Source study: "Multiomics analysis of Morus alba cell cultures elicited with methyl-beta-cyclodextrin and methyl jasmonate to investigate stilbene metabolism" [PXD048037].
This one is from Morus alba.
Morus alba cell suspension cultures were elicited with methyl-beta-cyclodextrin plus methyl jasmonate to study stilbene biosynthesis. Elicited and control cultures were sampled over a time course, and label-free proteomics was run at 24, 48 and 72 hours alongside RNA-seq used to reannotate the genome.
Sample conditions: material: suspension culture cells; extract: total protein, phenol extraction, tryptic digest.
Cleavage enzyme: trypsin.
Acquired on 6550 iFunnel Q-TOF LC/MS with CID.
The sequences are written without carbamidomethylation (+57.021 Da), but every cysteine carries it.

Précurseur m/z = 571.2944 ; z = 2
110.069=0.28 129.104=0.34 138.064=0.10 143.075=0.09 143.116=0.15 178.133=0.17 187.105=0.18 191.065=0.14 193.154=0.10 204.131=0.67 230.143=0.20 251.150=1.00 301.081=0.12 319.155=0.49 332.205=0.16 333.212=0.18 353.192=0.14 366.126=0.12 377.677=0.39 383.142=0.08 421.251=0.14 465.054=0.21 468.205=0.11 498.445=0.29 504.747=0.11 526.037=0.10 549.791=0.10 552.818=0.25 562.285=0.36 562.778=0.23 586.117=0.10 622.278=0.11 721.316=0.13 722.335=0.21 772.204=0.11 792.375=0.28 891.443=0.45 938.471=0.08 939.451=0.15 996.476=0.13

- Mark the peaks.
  {"110.069": "H immonium", "129.104": "y1-H2O", "187.105": "y2-NH3", "204.131": "y2", "251.150": "b2", "319.155": "y3", "332.205": "b3-H2O", "421.251": "b4", "562.285": "prec-H2O²⁺", "562.778": "prec-NH3²⁺", "622.278": "y6", "792.375": "y8", "891.443": "y9", "938.471": "b9"}

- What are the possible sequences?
  1. HLVAVSTDDGK | 99%

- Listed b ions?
  b2, b4 and b9.

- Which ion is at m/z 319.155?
  Peak at m/z 319.155, assigned y3: the last 3 residues (DGK), charge 1+.

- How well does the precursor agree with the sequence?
  Compared with the calculated m/z (571.2960), the error amounts to -2.8 ppm.